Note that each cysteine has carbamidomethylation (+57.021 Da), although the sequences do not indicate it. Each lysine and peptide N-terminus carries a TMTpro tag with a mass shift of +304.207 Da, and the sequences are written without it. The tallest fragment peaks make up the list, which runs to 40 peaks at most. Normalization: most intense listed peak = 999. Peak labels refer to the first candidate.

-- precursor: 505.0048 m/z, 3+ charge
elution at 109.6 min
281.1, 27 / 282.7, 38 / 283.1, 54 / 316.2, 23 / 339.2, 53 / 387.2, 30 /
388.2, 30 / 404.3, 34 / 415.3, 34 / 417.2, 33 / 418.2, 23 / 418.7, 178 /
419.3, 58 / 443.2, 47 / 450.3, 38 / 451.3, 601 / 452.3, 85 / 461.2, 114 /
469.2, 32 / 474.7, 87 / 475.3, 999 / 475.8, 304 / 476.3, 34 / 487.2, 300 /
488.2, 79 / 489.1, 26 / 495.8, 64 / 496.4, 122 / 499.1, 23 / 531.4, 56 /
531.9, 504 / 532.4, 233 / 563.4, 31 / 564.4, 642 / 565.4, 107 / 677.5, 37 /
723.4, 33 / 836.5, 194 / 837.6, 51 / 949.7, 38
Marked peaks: 418.7 b5^2+, 451.3 y1, 452.3 y1 isotope, 475.8 b6^2+, 531.9 b7^2+, 564.4 y2, 677.5 y3, 723.4 b4, 836.5 b5, 837.6 b5 isotope, 949.7 b6
First choice: LFASLLIK (confidence 0.85) / LFASIILK (confidence 0.10)
The sequence fits with Ile and with Leu.
Elemental formula: C61[13C]14H127N11[15N]4O16 | Calculated monoisotopic mass: 1511.9936 Da | Error: -0.7 ppm | Backbone bonds with an ion: 4 of 7 | Precursor neutral mass: 1511.993 Da | Residues the ladder does not order: L1-S4

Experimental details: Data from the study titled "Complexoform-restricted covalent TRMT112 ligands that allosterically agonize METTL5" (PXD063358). Taxonomy: Homo sapiens. Sample details: strain: Ramos; material: cells; extract: streptavidin enrichment of probe-labelled proteins (protein-directed ABPP); method: TMT multiplex, MS3, Orbitrap; multiplexed conditions: DMSO or competitors FWG-1A, FWG-1B, FWG-2A, FWG-2B (50 µM, 3 h) followed by alkyne probes FWG-3A, FWG-3B, FWG-4A, FWG-4B (10 µM, 1 h); fraction: 01. enzyme=trypsin. Note that fragmentation was by CID. Expect fragment mass errors of up to 0.5 m/z.